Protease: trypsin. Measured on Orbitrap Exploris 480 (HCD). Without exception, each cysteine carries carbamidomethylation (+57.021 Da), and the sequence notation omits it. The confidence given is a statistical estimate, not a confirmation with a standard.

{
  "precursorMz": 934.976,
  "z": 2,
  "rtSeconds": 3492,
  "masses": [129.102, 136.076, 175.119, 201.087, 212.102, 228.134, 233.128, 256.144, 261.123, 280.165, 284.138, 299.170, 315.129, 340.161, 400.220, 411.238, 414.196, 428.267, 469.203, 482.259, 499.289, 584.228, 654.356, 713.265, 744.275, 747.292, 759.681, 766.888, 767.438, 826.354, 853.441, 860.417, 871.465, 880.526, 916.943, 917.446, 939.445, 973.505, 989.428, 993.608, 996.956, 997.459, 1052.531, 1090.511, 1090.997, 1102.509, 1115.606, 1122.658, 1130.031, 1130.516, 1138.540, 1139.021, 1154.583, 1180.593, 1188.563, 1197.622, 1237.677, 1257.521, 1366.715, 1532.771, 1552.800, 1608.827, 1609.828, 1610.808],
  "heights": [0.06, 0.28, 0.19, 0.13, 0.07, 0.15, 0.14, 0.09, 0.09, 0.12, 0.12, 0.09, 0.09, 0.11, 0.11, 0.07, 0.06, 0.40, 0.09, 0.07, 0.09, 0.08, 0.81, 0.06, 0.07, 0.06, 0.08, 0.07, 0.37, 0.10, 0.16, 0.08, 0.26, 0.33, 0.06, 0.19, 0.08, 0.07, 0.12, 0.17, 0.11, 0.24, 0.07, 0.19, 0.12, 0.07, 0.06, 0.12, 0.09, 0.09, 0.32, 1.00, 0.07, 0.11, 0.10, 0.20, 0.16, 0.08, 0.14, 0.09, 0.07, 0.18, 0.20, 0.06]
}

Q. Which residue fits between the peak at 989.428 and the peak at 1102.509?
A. They sit 113.081 apart, and that matches leucine or isoleucine (L/I) (residue mass 113.084).

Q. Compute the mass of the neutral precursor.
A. (m/z − 1.00728) × 2 = 1867.937 Da.

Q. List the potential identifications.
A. YPGGQEDEILLPEPGVR
Probability correct: 99%

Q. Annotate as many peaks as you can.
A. 136.076 Y immonium | 175.119 y1 | 212.102 int(PGG) | 233.128 a2 | 261.123 b2 | 315.129 int(GQE) | 340.161 int(PGGQ) | 411.238 y4-NH3 | 428.267 y4 | 469.203 int(PGGQE) | 584.228 int(PGGQED) | 654.356 y6 | 747.292 b7 | 767.438 y7 | 853.441 y16²⁺ | 880.526 y8 | 989.428 b9 | 993.608 y9 | 1102.509 b10 | 1122.658 y10 | 1237.677 y11 | 1366.715 y12 | 1608.827 y15 | 1609.828 y15 M+1